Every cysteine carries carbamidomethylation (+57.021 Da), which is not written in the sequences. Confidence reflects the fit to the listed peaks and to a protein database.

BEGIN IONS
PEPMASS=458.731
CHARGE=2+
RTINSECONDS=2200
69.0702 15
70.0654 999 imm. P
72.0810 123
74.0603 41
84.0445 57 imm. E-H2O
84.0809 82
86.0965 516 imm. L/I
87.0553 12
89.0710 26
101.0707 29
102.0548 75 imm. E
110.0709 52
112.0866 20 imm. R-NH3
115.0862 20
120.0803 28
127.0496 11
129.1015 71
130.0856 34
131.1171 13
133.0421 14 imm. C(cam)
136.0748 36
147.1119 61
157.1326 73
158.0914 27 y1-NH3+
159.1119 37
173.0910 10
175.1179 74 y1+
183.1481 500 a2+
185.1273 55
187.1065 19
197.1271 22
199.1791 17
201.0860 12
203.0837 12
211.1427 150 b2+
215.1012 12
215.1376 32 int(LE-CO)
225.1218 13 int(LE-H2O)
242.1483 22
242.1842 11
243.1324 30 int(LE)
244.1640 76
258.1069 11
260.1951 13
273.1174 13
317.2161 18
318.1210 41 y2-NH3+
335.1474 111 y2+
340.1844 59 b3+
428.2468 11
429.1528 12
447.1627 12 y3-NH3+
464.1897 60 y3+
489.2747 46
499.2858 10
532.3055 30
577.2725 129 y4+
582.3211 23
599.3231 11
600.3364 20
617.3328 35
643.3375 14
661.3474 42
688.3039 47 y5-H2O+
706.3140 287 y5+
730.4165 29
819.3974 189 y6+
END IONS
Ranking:
#1 PLEIECR - 99%
Elemental formula: C38H65N11O13S | Share of listed intensity explained: 72% | Bonds covered: 6 of 6 | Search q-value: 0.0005 | Measured neutral mass: 915.447 Da | Residues whose order the peaks leave open: none

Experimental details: The sample was sourced from Sparus aurata. Experimental condition: material: skin mucus; treatment: hypoxia. enzyme=trypsin. Analysis was carried out on Q Exactive.